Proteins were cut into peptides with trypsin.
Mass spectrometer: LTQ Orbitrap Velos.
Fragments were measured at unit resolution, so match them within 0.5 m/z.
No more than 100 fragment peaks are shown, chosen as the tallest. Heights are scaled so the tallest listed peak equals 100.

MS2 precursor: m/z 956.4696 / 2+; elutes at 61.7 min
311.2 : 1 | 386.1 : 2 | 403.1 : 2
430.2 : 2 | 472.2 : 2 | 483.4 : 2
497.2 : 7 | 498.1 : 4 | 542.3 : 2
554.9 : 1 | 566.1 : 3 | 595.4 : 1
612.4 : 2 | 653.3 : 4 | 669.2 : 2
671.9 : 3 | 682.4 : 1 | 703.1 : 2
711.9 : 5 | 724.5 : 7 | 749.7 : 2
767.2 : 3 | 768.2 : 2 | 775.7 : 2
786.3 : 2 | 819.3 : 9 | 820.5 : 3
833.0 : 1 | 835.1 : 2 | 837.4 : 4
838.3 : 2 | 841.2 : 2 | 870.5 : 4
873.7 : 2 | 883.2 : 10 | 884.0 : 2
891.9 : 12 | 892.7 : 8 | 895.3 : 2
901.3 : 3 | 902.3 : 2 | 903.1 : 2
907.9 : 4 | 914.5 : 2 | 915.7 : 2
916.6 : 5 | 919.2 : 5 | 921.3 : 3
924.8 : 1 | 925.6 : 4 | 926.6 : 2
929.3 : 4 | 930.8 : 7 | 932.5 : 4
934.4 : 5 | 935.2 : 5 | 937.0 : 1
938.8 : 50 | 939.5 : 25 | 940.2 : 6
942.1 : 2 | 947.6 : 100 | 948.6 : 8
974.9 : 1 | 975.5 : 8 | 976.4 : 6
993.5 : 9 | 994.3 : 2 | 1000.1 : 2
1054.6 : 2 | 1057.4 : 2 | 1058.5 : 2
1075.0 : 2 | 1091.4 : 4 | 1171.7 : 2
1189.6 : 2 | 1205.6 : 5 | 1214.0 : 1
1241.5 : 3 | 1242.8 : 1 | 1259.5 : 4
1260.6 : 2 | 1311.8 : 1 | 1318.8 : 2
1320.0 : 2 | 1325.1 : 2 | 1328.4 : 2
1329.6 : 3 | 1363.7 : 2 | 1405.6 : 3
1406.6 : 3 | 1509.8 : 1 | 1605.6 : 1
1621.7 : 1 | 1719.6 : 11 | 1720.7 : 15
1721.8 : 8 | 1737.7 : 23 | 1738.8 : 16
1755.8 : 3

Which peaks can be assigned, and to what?
ion	m/z
y4	566.1
y5 +S	653.3
y6 +A	724.5
y7 +L	837.4
y8 +R	993.5
y8^2	497.2
y12^2	711.9
y15^2 +TMQ	891.9
b8	919.2
b11 +RLA	1259.5
b15	1737.7
y7-H2O	819.3
y8-H2O	975.5
y9-NH3	1091.4
y10-NH3	1205.6
y12-NH3	1405.6
y15-H2O^2	883.2
b4-H2O	472.2
b8-H2O	901.3
b11-H2O	1241.5
b12-NH3	1329.6
b15-H2O	1719.6
b15-NH3	1720.7
prec-H2O^2	947.6
y7 M+1	838.3
b11 M+1	1260.6
y12-NH3 M+1	1406.6
b15-NH3 M+1	1721.8
b15 M+1	1738.8

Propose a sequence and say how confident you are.
ETMQSLNDRLASYLDR (99%)

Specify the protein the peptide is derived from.
Keratin, type I cytoskeletal 18 (KRT18, P05783), residues 82 to 97.

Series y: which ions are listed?
y4, y5, y6, y7, y8, y12 and y15.

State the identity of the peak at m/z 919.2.
The ion observed at m/z 919.2 is b8. It represents the first 8 residues (ETMQSLND), charge 1+.

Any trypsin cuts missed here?
Missed sites: 1, after R9.